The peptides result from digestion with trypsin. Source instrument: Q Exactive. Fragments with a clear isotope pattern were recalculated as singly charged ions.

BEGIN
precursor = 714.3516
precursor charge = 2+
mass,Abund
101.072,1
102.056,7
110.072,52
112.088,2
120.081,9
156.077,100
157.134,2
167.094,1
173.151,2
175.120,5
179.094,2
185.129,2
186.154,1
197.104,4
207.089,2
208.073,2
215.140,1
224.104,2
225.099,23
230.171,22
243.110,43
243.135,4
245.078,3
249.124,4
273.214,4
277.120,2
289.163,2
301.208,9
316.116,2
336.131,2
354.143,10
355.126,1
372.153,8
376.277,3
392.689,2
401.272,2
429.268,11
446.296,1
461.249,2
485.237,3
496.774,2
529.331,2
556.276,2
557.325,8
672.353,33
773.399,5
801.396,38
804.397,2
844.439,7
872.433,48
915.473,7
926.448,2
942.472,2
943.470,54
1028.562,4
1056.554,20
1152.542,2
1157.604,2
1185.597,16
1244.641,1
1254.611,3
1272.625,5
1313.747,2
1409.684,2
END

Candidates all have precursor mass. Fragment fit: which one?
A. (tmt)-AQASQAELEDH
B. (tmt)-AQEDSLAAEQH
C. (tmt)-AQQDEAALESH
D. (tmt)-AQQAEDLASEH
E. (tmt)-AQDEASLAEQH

Choice C ((tmt)-AQQDEAALESH).

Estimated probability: 0.99
Annotation: [(156.077, "y1"), (943.470, "b7"), (110.072, "Imm-H"), (872.433, "b6"), (243.110, "y2"), (801.396, "b5"), (672.353, "b4"), (225.099, "y2-H2O"), (230.171, "intact tag"), (1056.554, "b8"), (1185.597, "b9"), (429.268, "b2"), (354.143, "y3-H2O"), (301.208, "b1"), (557.325, "b3"), (372.153, "y3"), (915.473, "a7"), (102.056, "Imm-E"), (844.439, "a6"), (1272.625, "b10"), (773.399, "a5"), (1028.562, "a8"), (243.135, "LE internal"), (273.214, "a1"), (485.237, "y4"), (245.078, "DE internal"), (1254.611, "b10-H2O"), (157.134, "AL-CO internal"), (401.272, "a2"), (316.116, "DEA internal"), (556.276, "y5"), (926.448, "b7-NH3"), (529.331, "a3"), (1157.604, "a9"), (185.129, "AL internal"), (215.140, "LE-CO internal"), (101.072, "Imm-Q"), (1244.641, "a10")]